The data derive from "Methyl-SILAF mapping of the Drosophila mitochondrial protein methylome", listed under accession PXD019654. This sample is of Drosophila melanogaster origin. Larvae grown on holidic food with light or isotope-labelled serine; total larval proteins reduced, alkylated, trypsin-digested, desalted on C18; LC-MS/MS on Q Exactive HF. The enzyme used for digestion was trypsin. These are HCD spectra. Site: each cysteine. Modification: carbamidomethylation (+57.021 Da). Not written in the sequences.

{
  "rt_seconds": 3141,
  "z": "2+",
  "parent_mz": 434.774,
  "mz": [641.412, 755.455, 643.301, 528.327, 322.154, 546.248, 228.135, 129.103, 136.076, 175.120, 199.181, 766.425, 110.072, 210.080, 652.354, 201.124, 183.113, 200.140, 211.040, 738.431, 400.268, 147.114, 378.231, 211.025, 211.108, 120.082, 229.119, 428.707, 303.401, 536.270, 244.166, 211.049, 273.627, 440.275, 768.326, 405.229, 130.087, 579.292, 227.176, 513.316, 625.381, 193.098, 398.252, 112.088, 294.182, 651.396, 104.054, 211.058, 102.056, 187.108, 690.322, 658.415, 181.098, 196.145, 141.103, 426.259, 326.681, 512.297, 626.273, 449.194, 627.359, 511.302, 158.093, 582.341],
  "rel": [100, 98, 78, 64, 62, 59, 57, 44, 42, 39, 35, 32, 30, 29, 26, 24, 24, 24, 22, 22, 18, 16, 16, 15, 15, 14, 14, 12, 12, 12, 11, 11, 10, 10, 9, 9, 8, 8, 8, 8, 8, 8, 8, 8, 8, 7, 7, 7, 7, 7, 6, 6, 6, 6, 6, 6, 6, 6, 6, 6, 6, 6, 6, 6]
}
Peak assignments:
147.114  y1
244.166  y2
400.268  y3
528.327  y4
641.412  y5
755.455  y6
378.231  y6(2+)
228.135  b2
625.381  b5
129.103  y1-18
130.087  y1-17
511.302  y4-17
738.431  y6-17
211.108  b2-17
200.140  a2
426.259  precursor-17(2+)
398.252  IQR internal
512.297  NIQR internal
112.088  immonium R-17
Putative peptide: INIQRPK (secure)
Molecular formula: C38H69N13O10
Calculated monoisotopic mass: 867.5290 Da
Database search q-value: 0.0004
Species: Drosophila melanogaster